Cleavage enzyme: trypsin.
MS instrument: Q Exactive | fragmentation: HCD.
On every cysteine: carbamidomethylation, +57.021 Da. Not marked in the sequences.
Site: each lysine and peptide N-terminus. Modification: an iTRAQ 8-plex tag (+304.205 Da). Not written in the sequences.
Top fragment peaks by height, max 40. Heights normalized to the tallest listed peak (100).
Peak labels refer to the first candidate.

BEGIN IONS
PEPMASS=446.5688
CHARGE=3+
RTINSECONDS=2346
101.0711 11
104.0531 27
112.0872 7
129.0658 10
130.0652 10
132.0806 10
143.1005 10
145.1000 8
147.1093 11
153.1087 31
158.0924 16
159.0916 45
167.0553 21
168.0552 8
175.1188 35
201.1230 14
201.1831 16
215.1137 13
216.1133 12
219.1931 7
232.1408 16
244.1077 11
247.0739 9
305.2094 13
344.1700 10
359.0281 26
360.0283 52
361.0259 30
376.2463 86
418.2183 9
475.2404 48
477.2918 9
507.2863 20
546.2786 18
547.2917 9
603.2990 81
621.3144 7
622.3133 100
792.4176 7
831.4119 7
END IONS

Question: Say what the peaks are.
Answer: 175.1188 (y1), 232.1408 (y2), 418.2183 (y3), 475.2404 (y4), 546.2786 (y5), 603.2990 (y6), 831.4119 (y8), 376.2463 (b1), 507.2863 (b2), 622.3133 (b3), 792.4176 (b5), 158.0924 (y1-NH3), 215.1137 (y2-NH3), 101.0711 (int. GA-CO), 129.0658 (int. GA), 216.1133 (int. GW-CO), 244.1077 (int. GW), 247.0739 (int. MD), 104.0531 (Imm-M), 112.0872 (Imm-R-NH3), 159.0916 (Imm-W), 305.2094 (whole tag)

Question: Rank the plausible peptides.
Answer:
  AMDIGAGWGR: near certain, 99%

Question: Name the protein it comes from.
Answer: sphingolipid C(9)-methyltransferase (PCOR1329_LOCUS10257, A0ABN9QDN5, Prorocentrum cordatum), residues 191 to 200 (not unique: other genes encoding it, 1).

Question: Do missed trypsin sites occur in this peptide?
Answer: None present.